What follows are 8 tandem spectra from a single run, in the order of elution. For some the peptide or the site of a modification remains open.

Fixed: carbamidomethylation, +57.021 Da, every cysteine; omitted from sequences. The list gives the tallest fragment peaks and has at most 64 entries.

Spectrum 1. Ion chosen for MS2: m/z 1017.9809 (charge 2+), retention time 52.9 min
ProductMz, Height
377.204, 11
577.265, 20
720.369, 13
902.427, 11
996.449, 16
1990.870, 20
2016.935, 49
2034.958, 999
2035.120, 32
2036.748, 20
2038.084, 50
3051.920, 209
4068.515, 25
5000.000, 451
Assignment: TMQQFQVEWHNLSSSGR - 0.60
Fragment ions: 720.369 y7 | 902.427 b15^2

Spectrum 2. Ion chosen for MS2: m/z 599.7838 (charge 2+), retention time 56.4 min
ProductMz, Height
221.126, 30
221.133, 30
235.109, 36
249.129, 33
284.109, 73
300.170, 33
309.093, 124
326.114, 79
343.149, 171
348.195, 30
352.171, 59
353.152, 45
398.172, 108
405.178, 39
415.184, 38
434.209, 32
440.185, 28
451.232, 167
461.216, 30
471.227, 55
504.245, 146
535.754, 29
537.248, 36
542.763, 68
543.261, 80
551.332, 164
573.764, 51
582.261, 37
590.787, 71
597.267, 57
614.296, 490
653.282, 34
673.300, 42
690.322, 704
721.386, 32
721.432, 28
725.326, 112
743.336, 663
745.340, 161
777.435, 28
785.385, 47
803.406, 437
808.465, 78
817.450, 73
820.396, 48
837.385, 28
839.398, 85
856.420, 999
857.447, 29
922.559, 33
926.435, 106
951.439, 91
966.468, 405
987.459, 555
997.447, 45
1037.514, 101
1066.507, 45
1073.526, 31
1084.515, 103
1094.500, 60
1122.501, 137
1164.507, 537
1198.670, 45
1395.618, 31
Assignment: NPMLEYFER - 0.99
Fragment ions: 856.420 y6 | 743.336 y5 | 987.459 y7 | 614.296 y4 | 343.149 b3 | 451.232 y3 | 725.326 y5-18 | 1084.515 y8 | 839.398 y6-17 | 543.261 y8^2+i | 326.114 b3-17 | 590.787 precursor-18^2 | 542.763 y8^2 | 597.267 y4-17 | 471.227 internal-PMLE | 1066.507 y8-18 | 434.209 y3-17 | 440.185 internal-EYF

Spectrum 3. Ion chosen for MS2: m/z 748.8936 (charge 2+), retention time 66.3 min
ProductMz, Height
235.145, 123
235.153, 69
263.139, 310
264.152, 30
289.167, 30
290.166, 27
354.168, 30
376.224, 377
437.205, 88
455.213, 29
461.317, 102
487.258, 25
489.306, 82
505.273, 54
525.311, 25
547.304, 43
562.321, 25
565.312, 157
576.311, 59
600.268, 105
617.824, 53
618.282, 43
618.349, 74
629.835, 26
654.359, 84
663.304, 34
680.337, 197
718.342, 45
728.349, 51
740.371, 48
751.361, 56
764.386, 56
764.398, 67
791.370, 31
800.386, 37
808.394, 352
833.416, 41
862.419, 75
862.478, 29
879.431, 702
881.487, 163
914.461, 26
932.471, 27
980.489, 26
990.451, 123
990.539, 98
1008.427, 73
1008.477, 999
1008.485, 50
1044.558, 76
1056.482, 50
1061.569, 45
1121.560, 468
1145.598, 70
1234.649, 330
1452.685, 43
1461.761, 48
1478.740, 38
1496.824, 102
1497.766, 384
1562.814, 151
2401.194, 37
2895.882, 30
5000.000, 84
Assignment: YVLIEAQDYLGGR - 0.99
Fragment ions: 1008.477 y9 | 879.431 y8 | 1121.560 y10 | 376.224 b3 | 808.394 y7 | 1234.649 y11 | 263.139 b2 | 680.337 y6 | 565.312 y5 | 990.451 y9-18 | 235.145 a2 | 489.306 b4 | 862.419 y8-17 | 618.349 b5 | 617.824 y11^2 | 740.371 precursor-17^2 | 663.304 y6-17 | 791.370 y7-17 | 289.167 y3 | 932.471 b8 | 914.461 b8-18

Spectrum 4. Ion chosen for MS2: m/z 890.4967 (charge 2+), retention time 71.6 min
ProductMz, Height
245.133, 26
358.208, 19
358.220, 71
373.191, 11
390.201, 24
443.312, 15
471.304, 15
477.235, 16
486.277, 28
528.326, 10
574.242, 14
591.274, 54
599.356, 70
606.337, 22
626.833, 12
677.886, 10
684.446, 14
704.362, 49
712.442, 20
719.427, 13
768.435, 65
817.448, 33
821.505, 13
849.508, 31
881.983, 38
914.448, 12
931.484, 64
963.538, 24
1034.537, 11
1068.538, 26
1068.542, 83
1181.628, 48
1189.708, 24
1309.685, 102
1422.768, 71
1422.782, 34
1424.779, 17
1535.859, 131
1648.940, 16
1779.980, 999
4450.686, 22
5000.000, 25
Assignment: MIILGALHNIINSNEK - 0.99
Fragment ions: 1779.980 precursor | 1535.859 y14 | 1309.685 y12 | 1068.542 y9 | 1422.768 y13 | 358.220 b3 | 599.356 b6 | 768.435 y14^2 | 931.484 y8 | 591.274 y5 | 704.362 y6 | 1181.628 y10 | 881.983 precursor-17^2 | 817.448 y7 | 849.508 b8 | 245.133 b2 | 390.201 y3 | 1189.708 b11 | 963.538 b9 | 712.442 b7 | 477.235 y4 | 1648.940 y15 | 471.304 b4 | 684.446 a7 | 574.242 y5-17 | 821.505 a8 | 914.448 y8-17 | 626.833 y11^2 | 528.326 b5

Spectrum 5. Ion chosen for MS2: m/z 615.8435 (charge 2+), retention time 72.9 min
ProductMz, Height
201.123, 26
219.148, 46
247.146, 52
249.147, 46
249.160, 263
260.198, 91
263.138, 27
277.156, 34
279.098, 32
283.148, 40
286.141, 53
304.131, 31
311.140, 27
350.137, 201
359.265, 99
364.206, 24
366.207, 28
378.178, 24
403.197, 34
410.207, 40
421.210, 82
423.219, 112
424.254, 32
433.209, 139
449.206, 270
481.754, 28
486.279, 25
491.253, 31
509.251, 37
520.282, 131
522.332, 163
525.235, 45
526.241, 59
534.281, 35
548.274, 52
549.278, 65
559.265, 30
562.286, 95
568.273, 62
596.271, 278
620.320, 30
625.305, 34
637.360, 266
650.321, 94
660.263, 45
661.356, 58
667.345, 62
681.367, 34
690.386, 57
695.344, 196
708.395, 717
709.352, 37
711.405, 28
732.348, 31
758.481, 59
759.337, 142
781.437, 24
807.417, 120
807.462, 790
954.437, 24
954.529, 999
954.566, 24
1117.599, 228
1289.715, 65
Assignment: IYFVADYVLK - 0.99
Fragment ions: 954.529 y8 | 807.462 y7 | 708.395 y6 | 449.206 internal-VADY | 637.360 y5 | 249.160 a2 | 1117.599 y9 | 350.137 internal-ADY | 522.332 y4 | 433.209 internal-FVAD | 359.265 y3 | 260.198 y2 | 690.386 y6-18 | 286.141 internal-VAD | 247.146 internal-FV | 219.148 internal-FV-28 | 410.207 internal-YFV | 709.352 b6 | 277.156 b2 | 681.367 a6 | 279.098 internal-DY | 491.253 internal-DYVL | 620.320 y5-17 | 263.138 internal-YV | 311.140 internal-YF

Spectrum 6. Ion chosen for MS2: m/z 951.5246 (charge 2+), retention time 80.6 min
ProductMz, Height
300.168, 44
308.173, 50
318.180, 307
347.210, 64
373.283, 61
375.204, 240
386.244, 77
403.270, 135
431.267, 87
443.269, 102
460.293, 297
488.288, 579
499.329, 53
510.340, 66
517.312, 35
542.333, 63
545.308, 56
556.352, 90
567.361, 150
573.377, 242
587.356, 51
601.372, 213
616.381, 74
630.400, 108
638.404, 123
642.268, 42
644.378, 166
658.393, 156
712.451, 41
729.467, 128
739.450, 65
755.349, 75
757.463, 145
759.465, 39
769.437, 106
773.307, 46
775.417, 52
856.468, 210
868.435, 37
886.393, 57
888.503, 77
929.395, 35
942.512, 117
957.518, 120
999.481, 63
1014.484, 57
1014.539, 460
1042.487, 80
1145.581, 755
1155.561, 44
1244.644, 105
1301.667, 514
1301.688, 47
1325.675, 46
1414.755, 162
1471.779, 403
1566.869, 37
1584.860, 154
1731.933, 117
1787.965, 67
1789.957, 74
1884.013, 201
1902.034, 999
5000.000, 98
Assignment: IGFIGIGVMGTSMAGHLIK - 0.99
Fragment ions: 1902.034 precursor | 1145.581 y11 | 488.288 b5 | 1301.667 y13 | 1014.539 y10 | 1471.779 y15 | 318.180 b3 | 460.293 a5 | 573.377 a6 | 375.204 internal-GFIG | 601.372 b6 | 856.468 y8 | 1414.755 y14 | 658.393 b7 | 1584.860 y16 | 567.361 y5 | 757.463 b8 | 403.270 a4 | 729.467 a8 | 638.404 y6 | 957.518 y9 | 1731.933 y17 | 942.512 precursor-18^2 | 630.400 a7 | 769.437 y7 | 1244.644 y12 | 431.267 b4 | 888.503 b9 | 510.340 y4 | 739.450 b8-18 | 373.283 y3 | 308.173 internal-GHL | 300.168 b3-18

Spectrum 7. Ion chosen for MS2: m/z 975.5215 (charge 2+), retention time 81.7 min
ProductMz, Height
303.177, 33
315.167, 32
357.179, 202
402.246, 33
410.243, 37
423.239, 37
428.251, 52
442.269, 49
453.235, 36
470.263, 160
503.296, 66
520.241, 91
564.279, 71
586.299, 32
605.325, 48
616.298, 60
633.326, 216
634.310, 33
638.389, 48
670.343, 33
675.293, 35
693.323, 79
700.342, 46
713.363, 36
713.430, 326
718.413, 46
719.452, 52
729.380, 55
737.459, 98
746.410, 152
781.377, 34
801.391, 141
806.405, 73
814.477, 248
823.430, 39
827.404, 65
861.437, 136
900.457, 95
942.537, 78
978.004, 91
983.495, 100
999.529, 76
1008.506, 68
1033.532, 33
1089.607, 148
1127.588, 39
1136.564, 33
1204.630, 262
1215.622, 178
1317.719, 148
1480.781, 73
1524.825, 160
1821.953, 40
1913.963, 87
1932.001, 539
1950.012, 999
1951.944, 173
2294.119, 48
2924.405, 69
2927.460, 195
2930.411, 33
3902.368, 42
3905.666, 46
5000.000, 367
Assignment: QPINQELQVVTNYFTR - 0.90
Fragment ions: 1950.012 precursor | 801.391 y6 | 900.457 y7 | 693.323 b6-17 | 999.529 y8 | 806.405 y13^2 | 564.279 b5-17 | 700.342 y5 | 1821.953 y15 | 1127.588 y9 | 823.430 b7 | 423.239 y3 | 1033.532 b9-17 | 586.299 y4
Likely also present: IAQDLEMYGVNYFDIR (2+), giving 670.343 b6 | 713.363 y5 | 827.404 y6 | 983.495 y8

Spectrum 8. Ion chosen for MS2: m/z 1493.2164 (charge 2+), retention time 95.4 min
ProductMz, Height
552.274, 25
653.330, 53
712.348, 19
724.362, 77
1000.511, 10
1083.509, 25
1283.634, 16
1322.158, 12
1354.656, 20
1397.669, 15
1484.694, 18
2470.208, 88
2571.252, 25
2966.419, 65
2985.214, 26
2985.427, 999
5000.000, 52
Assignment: DIDATPVNAWSLAFSPDGQYIATGSFGGK - 0.90
Fragment ions: 2985.427 precursor | 2470.208 y24 | 724.362 y8 | 653.330 y7 | 2571.252 y25 | 552.274 y6 | 1083.509 b10 | 1354.656 b13 | 712.348 b7 | 1484.694 y15 | 1283.634 b12 | 1397.669 y14 | 1000.511 y10

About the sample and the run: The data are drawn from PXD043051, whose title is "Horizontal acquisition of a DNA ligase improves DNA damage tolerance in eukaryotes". The biological material was derived from Adineta vaga. Experimental condition: material: whole animal soluble protein extract. Cleaved with trypsin. The mass spectrometer used for acquisition was timsTOF Pro.